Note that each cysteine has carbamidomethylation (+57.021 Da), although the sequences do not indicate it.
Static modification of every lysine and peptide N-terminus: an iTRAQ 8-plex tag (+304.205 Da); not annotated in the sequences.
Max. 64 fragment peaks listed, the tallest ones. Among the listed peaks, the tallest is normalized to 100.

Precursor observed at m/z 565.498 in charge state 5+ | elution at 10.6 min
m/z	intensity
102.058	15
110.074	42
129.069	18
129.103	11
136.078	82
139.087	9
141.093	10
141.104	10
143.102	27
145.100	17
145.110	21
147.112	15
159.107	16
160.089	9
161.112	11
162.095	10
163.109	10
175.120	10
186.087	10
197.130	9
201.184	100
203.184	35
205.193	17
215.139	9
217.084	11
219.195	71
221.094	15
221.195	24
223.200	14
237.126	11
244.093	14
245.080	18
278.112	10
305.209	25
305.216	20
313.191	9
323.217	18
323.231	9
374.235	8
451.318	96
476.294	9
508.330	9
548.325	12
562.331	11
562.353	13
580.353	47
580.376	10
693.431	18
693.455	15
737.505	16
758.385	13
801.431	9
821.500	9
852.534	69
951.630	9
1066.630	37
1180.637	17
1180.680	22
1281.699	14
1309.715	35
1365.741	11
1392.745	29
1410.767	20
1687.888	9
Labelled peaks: 451.318 = y1; 580.353 = y2; 693.455 = y3; 821.500 = y4; 737.505 = b1; 852.534 = b2; 1066.630 = b4; 1180.680 = b5; 1309.715 = b6; 1410.767 = b7; 1687.888 = b10; 562.353 = y2-H2O; 1392.745 = b7-H2O; 186.087 = int(GGA); 244.093 = int(GAD); 278.112 = int(YGG); 136.078 = Y immonium; 305.209 = intact tag
Peptide call: KDVDNETYGGADEQLEK
Confidence: firm
PTMs: only the fixed ones
Formula: C100[13C]21H195N30[15N]3O43
Monoisotopic mass: 2822.4702 Da
Matched intensity: 41%
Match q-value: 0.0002
Neutral mass: 2822.454 Da
Order not shown by the fragments: V3-D4, Y8-G10, A11-E13

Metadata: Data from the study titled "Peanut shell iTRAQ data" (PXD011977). Material from Arachis hypogaea was analysed. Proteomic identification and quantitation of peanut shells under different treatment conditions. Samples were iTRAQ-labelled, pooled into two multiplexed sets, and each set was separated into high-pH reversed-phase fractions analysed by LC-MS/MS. Sample conditions: run type: fraction series; material: shell; extract: high-pH reversed-phase peptide fraction; itraq channels: mixed treatment conditions. For digestion, trypsin was used. Run on TripleTOF 5600.